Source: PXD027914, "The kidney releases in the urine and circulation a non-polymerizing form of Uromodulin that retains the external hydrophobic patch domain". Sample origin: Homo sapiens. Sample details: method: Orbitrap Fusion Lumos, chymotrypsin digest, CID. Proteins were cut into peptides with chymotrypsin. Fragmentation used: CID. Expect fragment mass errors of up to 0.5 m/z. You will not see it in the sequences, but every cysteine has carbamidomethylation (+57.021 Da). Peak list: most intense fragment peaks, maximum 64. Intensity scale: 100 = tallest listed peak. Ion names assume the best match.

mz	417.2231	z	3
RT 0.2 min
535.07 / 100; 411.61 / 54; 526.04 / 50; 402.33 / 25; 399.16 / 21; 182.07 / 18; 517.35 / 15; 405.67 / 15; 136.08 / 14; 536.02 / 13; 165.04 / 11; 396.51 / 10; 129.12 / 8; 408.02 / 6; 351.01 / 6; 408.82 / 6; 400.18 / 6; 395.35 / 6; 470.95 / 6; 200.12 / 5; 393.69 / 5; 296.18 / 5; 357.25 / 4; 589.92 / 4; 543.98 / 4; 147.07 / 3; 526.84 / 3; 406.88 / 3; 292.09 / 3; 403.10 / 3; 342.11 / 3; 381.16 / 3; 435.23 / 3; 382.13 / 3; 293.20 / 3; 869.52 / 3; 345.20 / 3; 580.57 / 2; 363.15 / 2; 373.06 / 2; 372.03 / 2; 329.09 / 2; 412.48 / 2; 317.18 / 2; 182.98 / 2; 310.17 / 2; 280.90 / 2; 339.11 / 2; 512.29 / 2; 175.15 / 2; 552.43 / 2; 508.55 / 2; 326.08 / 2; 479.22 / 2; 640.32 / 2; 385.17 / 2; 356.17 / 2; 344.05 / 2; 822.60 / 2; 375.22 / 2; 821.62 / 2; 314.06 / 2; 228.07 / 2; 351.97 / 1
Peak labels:
182.07 y1 +Y
310.17 y2 +Q
526.04 y8^2
589.92 y9^2 +K
200.12 b2 +AK
470.95 b8^2
535.07 b9^2 +Q
165.04 y1-17
292.09 y2-18
402.33 y6-18^2
136.08 immonium Y
Suggested sequence: AKTKPREEQY (confident)
Modified residues: none
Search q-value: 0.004
Measured neutral mass: 1248.647 Da
Specificity: one end was not made by the enzyme
Stretches of unproven order: T3-E8